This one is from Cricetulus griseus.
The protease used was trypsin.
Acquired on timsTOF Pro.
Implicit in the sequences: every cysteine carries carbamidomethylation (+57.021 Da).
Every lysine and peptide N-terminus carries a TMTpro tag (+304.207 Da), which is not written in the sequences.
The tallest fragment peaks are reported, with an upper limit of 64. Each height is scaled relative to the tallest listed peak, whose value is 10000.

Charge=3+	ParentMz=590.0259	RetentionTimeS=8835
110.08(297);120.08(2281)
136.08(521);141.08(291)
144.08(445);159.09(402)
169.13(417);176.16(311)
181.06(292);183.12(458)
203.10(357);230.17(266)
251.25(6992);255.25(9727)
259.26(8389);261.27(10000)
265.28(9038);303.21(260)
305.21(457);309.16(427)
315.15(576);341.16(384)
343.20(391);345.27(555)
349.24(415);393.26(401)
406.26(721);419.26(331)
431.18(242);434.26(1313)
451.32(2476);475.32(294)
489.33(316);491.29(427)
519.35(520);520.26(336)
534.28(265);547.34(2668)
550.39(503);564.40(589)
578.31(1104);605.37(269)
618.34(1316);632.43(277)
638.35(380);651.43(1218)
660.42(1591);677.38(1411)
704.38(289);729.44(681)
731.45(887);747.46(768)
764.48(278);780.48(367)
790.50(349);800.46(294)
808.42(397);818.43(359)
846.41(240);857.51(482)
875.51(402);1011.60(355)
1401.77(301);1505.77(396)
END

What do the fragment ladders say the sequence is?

The uncharged mass of the precursor at m/z 590.0259 (3+) is 1767.056 Da.

y ions read from the C-terminal end; the starting point is water plus a proton (19.018):
y1 451.32: +432.30 = K(+304.21)
y2 564.40: +113.08 = L/I
y3 651.43: +87.03 = S
y4 780.48: +129.05 = E
Interval from the last y ion to the full peptide (MH+): 987.58 = an unread stretch

With a proton (1.007) as the starting point, the b ladder from the N-terminus reads:
b1 434.26: +433.25 = E with the terminal +304.21
b2 547.34: +113.08 = L/I
b3 660.42: +113.08 = L/I
b4 747.46: +87.04 = S
b5 875.51: +128.05 = Q

b 875.51 plus y 780.48 differs from the neutral mass plus two protons by 113.08 = L/I

The matched peptide is EILSQLESLK, calculated mass 1767.064 Da. The steps do not tell L from I, so the letters chosen there are not shown by the ladders.

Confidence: 0.99
Explained peaks:
mz,ion
451.32,y1
564.40,y2
651.43,y3
780.48,y4
434.26,b1
547.34,b2
660.42,b3
747.46,b4
875.51,b5
729.44,b4-18
857.51,b5-18
406.26,a1
519.35,a2
632.43,a3
305.21,intact tag